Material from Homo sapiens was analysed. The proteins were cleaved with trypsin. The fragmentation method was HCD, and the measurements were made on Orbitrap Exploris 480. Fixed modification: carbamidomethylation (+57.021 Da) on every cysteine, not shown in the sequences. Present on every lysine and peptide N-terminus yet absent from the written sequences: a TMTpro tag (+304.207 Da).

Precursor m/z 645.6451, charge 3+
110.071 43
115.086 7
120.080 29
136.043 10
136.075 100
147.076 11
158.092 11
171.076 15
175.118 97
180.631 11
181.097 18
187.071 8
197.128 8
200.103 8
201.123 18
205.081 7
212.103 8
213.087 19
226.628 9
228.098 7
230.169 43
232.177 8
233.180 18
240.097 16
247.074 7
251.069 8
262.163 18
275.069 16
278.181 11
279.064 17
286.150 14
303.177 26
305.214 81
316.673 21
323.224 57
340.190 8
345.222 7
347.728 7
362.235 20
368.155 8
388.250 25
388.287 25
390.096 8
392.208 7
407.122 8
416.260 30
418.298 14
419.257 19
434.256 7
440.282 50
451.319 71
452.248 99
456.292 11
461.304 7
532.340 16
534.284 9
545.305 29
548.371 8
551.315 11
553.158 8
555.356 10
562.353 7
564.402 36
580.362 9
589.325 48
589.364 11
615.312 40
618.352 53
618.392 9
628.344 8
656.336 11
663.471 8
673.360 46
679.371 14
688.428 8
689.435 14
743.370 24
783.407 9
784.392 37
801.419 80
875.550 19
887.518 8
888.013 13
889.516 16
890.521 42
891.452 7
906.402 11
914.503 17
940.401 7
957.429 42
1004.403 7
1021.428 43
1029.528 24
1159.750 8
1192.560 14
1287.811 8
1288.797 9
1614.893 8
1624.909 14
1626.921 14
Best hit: M(ox)YQM(diox)DIQQELQR
Reliability: good
Alternatives: none
PTMs: oxidation on M1 and dioxidation on M4
Molecular formula: C74[13C]7H132N20[15N]2O28S2
Calculated mass: 1933.9198 Da
Precursor error: -3.3 ppm
Bond coverage: 11 of 11
Protein: Apolipoprotein B-100 (APOB, P04114)
Taxon: Homo sapiens
Neutral mass: 1933.913 Da
Order not fixed by the main ion series: none
Assigned peaks: immonium Y at 136.075 | y1-NH3 at 158.092 | y1 at 175.118 | y2-NH3 at 286.150 | y2 at 303.177 | tag ion at 305.214 | y6-H2O++ at 392.208 | internal QM(diox)D at 407.122 | y3 at 416.260 | b1 at 452.248 | y4 at 545.305 | b2-CH4SO at 551.315 | b2 at 615.312 | y5-NH3 at 656.336 | y5 at 673.360 | b3-CH4SO at 679.371 | b3 at 743.370 | y6-H2O at 783.407 | y6-NH3 at 784.392 | y6 at 801.419 | b4 at 906.402 | y7 at 914.503 | b5-CH4SO at 957.429 | b5-NH3 at 1004.403 | b5 at 1021.428 | y8 at 1029.528 | y9 at 1192.560